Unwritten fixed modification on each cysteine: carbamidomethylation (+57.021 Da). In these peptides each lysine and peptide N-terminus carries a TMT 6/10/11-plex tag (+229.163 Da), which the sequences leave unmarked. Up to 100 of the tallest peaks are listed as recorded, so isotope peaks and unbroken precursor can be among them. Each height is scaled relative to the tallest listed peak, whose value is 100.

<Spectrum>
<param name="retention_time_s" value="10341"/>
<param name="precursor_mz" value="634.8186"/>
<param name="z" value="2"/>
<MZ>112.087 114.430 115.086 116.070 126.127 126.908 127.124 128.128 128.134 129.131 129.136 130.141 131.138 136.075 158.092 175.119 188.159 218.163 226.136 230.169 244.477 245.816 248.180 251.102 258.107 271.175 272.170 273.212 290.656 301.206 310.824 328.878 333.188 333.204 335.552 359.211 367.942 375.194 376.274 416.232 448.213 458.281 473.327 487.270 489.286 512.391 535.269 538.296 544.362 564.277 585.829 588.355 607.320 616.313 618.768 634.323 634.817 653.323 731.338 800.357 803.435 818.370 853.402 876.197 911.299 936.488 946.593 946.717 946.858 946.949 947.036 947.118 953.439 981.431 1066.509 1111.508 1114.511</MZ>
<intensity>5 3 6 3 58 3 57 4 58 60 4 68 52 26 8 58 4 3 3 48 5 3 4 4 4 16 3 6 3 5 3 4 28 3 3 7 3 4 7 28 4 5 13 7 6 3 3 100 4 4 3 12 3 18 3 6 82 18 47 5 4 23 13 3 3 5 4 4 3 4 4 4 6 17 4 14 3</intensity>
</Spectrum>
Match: ADAEDSYLR
Posterior probability: 99%
PTMs: only the fixed ones
Monoisotopic mass: 1267.6247 Da
Intensity explained: 79%
Organism: Chlamydomonas reinhardtii
Neutral mass: 1267.623 Da
Order not shown by the fragments: none
Ions assigned: 538.30 = y4, 634.82 = precursor^2, 130.14 = reporter ion, 129.13 = reporter ion, 175.12 = y1, 126.13 = reporter ion, 128.13 = reporter ion, 127.12 = reporter ion, 131.14 = reporter ion, 230.17 = intact tag, 731.34 = b5, 416.23 = b2, 136.08 = imm Y, 818.37 = b6, 616.31 = b4, 653.32 = y5, 981.43 = b7, 271.18 = y2-NH3, 853.40 = y7, 158.09 = y1-NH3, 487.27 = b3, 273.21 = a1, 953.44 = a7, 800.36 = b6-H2O, 301.21 = b1, 112.09 = imm R-NH3, 128.13 = reporter ion, 129.14 = reporter ion, 251.10 = internal SY

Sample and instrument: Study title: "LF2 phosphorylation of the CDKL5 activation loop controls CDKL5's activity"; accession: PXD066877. Biological source: Chlamydomonas reinhardtii. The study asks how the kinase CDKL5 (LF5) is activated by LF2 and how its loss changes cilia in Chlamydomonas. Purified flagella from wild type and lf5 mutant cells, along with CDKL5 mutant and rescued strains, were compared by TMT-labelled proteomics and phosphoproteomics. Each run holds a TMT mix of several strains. Sample details: method: TMT 6-plex, Q Exactive Plus. Digestion protease: trypsin. Fragmentation was carried out by HCD.